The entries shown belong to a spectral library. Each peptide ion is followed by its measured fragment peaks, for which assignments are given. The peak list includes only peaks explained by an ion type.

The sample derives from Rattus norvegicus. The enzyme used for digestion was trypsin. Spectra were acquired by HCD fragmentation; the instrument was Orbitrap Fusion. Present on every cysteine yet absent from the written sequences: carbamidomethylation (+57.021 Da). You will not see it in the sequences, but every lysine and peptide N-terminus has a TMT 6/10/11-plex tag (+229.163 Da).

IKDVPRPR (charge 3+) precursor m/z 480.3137
157.11  90 y1-H2O,
158.09  72 y1-NH3,
175.12  310 y1,
230.17  999 tag ion,
254.16  66 y2-H2O,
255.15  112 y2-NH3,
263.17  68 y4^2,
272.17  197 y2,
312.70  315 y5^2,
315.26  135 a1,
343.26  176 b1,
408.27  987 b3^2,
457.81  217 b4^2,
474.64  315 parent-NH3^3,
474.97  356 parent-NH3^3+i,
508.30  129 y4-NH3,
525.33  86 y4,
575.87  113 b6-NH3^2,
607.37  194 y5-NH3,
624.40  181 y5,
815.54  159 b3
Match confidence: 99%

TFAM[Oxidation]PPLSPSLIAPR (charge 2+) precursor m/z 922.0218
120.08  121 imm. F,
157.10  76 SP-CO internal,
175.12  161 y1,
183.15  82 PL-CO internal,
185.09  113 SP internal,
211.14  74 PL internal,
230.17  979 tag ion,
255.14  350 y2-NH3,
272.17  239 y2,
280.17  188 PLS-H2O internal,
298.18  331 PLS internal,
303.22  365 a1,
308.20  173 PPL internal,
326.18  160 y3-NH3,
331.22  591 b1,
343.21  130 y3,
395.23  400 PPLS internal,
411.26  90 PSLI internal,
450.29  833 a2,
478.29  849 b2,
482.30  83 PSLIA internal,
521.33  265 a3,
549.32  999 b3,
569.38  83 y5,
579.31  78 PPLSPS internal,
632.36  445 b4-CH4SO,
696.36  256 b4,
753.46  342 y7,
840.49  188 y8,
890.02  161 parent-CH4SO^2,
939.55  76 b7-CH4SO,
953.58  76 y9,
1026.58  82 b8-CH4SO,
1050.63  248 y10,
1129.67  97 y11-H2O,
1130.66  81 y11-NH3,
1147.68  814 y11,
1230.72  218 y12-CH4SO,
1301.76  124 y13-CH4SO,
1448.83  107 y14-CH4SO
Match confidence: 99%

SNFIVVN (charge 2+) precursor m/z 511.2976
120.08  140 imm. F,
133.06  176 y1,
171.15  42 VV-CO internal,
199.14  12 VV internal,
215.10  45 y2-NH3,
230.17  170 tag ion,
232.13  66 y2,
289.21  15 a1,
317.20  50 b1,
403.25  39 a2,
413.23  12 b2-H2O,
431.25  421 b2,
550.32  405 a3,
578.31  999 b3,
663.40  213 a4,
691.40  660 b4,
762.47  48 a5,
790.47  208 b5
Match confidence: 90%